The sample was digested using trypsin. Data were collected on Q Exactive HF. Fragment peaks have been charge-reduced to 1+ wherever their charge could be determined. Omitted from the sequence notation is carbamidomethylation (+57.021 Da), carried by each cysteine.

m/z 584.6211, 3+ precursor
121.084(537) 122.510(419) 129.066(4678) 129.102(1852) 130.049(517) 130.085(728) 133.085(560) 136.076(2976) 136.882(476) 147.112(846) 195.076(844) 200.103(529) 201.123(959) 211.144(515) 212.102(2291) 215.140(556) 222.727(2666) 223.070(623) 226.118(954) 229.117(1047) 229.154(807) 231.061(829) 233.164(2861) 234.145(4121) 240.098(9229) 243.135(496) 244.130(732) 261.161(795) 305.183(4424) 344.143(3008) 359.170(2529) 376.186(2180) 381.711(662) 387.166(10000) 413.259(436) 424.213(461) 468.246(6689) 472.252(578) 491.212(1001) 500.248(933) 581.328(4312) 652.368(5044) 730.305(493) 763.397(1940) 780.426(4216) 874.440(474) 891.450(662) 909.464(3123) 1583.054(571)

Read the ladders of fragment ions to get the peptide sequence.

The precursor, m/z 584.6211 with charge state 3+, has neutral mass 1750.841 Da.

y fragments, read from the C-terminus, starting with one water and one proton (19.018):
y1 147.112: +128.094 = K
y2 234.145: +87.033 = S
y3 305.183: +71.038 = A
y4 468.246: +163.063 = Y
y5 581.328: +113.082 = L/I
y6 652.368: +71.040 = A
y7 780.426: +128.058 = Q
y8 909.464: +129.038 = E
From the last y ion to the whole peptide (MH+): 842.38 = a gap that this step does not resolve

Take a proton (1.007) as the start and read the b series from the N-terminus:
b(n) 240.098: +239.091 = a gap that this step does not resolve
b(n) 387.166: +147.068 = F
b(n) 500.248: +113.082 = L/I
b(n) 730.305: +230.057 = a mass that would fit D + D

Given the precursor mass, the b ion at 730.305 and the y ion at 909.464 break bonds that are 113.09 apart: L/I

Together the steps give <239.091>FL<230.057>LEQALYASK, with each open stretch written as its mass. Each L may be isoleucine.

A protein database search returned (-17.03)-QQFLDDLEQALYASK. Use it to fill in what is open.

239.091 = (-17.03)-QQ (calculated 239.091)
230.057 = DD (calculated 230.054)
Calculated mass 1750.841 Da; observed 1750.841 Da.

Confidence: confident
Labelled peaks:
- y1, 147.112
- y2, 234.145
- y3, 305.183
- y4, 468.246
- y5, 581.328
- y6, 652.368
- y7, 780.426
- y8, 909.464
- b2, 240.098
- b3, 387.166
- b4, 500.248
- b6, 730.305
- y1-H2O, 129.102
- y1-NH3, 130.085
- y7-NH3, 763.397
- y7-H2O 2+, 381.711
- y8-H2O, 891.450
- b2-NH3, 223.070
- a2, 212.102
- a3, 359.170
- a4, 472.252
- QA internal, 200.103
- LD-CO internal, 201.123
- LE-CO internal, 215.140
- LD internal, 229.117
- DD internal, 231.061
- FL-CO internal, 233.164
- LE internal, 243.135
- FL internal, 261.161
- LDD internal, 344.143
- FLD internal, 376.186
- FLDD internal, 491.212
- imm. Y, 136.076